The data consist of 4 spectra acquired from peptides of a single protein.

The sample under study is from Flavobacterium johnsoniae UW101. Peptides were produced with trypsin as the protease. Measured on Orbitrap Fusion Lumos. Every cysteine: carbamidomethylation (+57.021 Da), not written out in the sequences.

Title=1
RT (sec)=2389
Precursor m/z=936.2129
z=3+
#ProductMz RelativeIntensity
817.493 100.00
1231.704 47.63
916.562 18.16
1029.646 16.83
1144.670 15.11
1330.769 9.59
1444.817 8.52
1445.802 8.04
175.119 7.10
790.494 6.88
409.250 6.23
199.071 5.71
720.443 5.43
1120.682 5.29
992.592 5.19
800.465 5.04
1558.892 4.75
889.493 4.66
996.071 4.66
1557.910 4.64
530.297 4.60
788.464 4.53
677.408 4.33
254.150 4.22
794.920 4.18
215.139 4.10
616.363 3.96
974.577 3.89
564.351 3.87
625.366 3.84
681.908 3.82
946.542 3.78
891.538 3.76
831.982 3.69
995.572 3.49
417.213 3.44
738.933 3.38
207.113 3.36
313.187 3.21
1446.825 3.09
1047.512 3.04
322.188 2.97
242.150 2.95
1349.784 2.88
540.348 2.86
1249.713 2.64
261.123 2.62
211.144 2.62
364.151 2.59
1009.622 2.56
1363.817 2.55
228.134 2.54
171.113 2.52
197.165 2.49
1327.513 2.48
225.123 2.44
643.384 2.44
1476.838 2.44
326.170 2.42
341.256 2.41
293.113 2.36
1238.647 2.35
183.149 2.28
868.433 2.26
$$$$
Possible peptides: {"KVLQAHLTTKELNVSDLVPGVYIIR": 0.99}
What each peak is: 175.119 y1+, 211.144 b2-NH3+, 215.139 internal LT, 228.134 internal LN, 242.150 internal LQ, 254.150 internal VPG, 313.187 internal LQA, 322.188 internal AHL, 341.256 b3+, 409.250 y7++, 417.213 internal PGVY, 530.297 internal PGVYI, 540.348 b5+, 564.351 y4+, 616.363 y11++, 625.366 b11++, 643.384 internal PGVYII, 677.408 b6+, 681.908 b12++, 720.443 y6+, 738.933 b13++, 788.464 b14++, 790.494 b7+, 800.465 y7-NH3+, 817.493 y7+, 831.982 b15++, 889.493 b16++, 891.538 b8+, 916.562 y8+, 974.577 b9-H2O+, 992.592 b9+, 995.572 b18++, 996.071 b18++ iso1, 1029.646 y9+, 1120.682 b10+, 1144.670 y10+, 1231.704 y11+, 1249.713 b11+, 1330.769 y12+, 1444.817 y13+, 1476.838 b13+, 1557.910 y14+, 1558.892 b14-NH3+

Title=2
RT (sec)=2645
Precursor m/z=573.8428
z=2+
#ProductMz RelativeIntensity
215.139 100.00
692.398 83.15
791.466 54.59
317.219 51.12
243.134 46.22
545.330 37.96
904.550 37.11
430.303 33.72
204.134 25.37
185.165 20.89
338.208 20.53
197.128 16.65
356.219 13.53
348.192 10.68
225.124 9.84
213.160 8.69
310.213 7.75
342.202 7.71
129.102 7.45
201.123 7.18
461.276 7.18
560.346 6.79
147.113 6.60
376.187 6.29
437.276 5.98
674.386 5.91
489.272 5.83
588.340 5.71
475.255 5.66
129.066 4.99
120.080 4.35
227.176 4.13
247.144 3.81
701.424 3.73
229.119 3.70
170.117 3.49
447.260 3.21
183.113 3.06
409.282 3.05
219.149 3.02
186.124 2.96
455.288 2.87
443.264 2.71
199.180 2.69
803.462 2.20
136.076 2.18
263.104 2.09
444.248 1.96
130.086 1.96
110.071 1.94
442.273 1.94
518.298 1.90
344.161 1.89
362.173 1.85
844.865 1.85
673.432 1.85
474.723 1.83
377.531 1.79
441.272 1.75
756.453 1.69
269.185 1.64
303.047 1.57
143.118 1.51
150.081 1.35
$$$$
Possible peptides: {"EIIVFDILGK": 0.99}
What each peak is: 120.080 immonium F, 129.102 y1-H2O+, 130.086 y1-NH3+, 147.113 y1+, 185.165 internal IV-CO, 186.124 y2-H2O+, 199.180 internal II-CO, 201.123 internal DI-CO, 204.134 y2+, 213.160 internal IV, 215.139 a2+, 219.149 internal VF-CO, 225.124 b2-H2O+, 227.176 internal II, 229.119 internal DI, 243.134 b2+, 247.144 internal VF, 263.104 internal FD, 317.219 y3+, 338.208 b3-H2O+, 342.202 internal DIL, 356.219 b3+, 362.173 internal VFD, 376.187 internal FDI, 430.303 y4+, 437.276 b4-H2O+, 455.288 b4+, 475.255 internal IVFD, 489.272 internal FDIL, 545.330 y5+, 674.386 y6-H2O+, 692.398 y6+, 791.466 y7+, 904.550 y8+

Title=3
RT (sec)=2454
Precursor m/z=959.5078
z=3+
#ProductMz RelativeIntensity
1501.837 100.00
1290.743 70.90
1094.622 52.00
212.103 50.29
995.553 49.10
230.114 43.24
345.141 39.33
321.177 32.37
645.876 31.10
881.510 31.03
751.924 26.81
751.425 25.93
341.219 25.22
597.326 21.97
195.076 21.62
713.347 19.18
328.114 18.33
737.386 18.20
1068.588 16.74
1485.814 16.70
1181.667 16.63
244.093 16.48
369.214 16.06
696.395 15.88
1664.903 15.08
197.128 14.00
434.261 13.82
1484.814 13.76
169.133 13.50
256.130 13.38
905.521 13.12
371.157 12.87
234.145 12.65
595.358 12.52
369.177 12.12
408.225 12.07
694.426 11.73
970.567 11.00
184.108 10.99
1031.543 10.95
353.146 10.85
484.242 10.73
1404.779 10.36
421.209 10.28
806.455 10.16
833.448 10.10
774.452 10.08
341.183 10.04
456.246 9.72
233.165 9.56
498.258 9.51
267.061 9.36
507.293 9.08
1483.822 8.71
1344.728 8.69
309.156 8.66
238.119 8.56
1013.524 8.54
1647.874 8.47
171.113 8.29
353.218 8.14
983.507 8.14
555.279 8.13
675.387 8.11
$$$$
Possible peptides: {"TQDPTGIEGLSLYPNPVVNGKVYISSK": 0.99}
What each peak is: 169.133 internal PV-CO, 171.113 internal GI, 197.128 internal PV, 212.103 b2-H2O+, 230.114 b2+, 234.145 y2+, 238.119 internal PTG-H2O, 244.093 internal QD, 256.130 internal PTG, 309.156 internal PNP, 321.177 y3+, 328.114 b3-NH3+, 345.141 b3+, 369.214 internal PTGI, 371.157 internal DPTG, 408.225 internal PNPV, 434.261 y4+, 498.258 internal PTGIE, 507.293 internal PNPVV, 555.279 internal PTGIEG, 595.358 internal PVVNGK, 597.326 y5+, 645.876 y12++, 696.395 y6+, 713.347 b7+, 751.425 y14++, 751.924 y14++ iso1, 881.510 y8+, 995.553 y9+, 1094.622 y10+, 1290.743 y12+, 1404.779 y13+, 1483.822 y14-H2O+, 1484.814 y14-NH3+, 1485.814 y14-NH3+ iso1, 1501.837 y14+, 1647.874 y15-NH3+, 1664.903 y15+

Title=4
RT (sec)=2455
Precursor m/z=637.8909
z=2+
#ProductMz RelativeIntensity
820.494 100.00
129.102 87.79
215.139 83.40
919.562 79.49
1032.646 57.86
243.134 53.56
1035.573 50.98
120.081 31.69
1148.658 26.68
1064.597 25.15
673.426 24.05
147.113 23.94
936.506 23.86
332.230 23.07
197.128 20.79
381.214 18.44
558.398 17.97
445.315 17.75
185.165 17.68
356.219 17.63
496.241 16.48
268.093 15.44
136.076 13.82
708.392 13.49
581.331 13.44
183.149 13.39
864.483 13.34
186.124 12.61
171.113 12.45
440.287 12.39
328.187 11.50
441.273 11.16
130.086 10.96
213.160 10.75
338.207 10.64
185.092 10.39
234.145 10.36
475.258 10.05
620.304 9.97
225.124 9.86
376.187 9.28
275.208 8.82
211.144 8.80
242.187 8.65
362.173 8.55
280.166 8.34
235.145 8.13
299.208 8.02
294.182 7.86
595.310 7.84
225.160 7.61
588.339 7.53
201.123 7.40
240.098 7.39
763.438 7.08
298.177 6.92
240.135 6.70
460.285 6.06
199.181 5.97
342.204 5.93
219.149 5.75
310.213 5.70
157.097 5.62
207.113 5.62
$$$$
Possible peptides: {"EIIVFDILGKK": 0.99}
What each peak is: 120.081 immonium F, 129.102 y1-H2O+, 130.086 y1-NH3+, 147.113 y1+, 171.113 internal LG, 185.165 internal IV-CO, 186.124 internal GK, 213.160 internal IV, 215.139 a2+, 225.124 b2-H2O+, 243.134 b2+, 275.208 y2+, 299.208 internal LGK, 332.230 y3+, 338.207 b3-H2O+, 342.204 internal DIL, 356.219 b3+, 362.173 internal VFD, 376.187 internal FDI, 445.315 y4+, 460.285 y8++, 475.258 internal IVFD, 558.398 y5+, 673.426 y6+, 820.494 y7+, 919.562 y8+, 1032.646 y9+
Probable second peptide in the scan: LPSLTDQIFIK (2+, m/z 637.87): 211.144 b2+, 298.177 b3+, 763.438 y6+, 864.483 y7+, 1064.597 y9+

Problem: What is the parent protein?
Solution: Secretion system C-terminal sorting domain-containing protein (Fjoh_0547, A5FMH8).

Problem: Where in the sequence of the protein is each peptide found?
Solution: TQDPTGIEGLSLYPNPVVNGKVYISSK (31-57), EIIVFDILGK (63-72), EIIVFDILGKK (63-73), KVLQAHLTTKELNVSDLVPGVYIIR (73-97).

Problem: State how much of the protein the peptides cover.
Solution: A total of 62 of 112 residues (55%).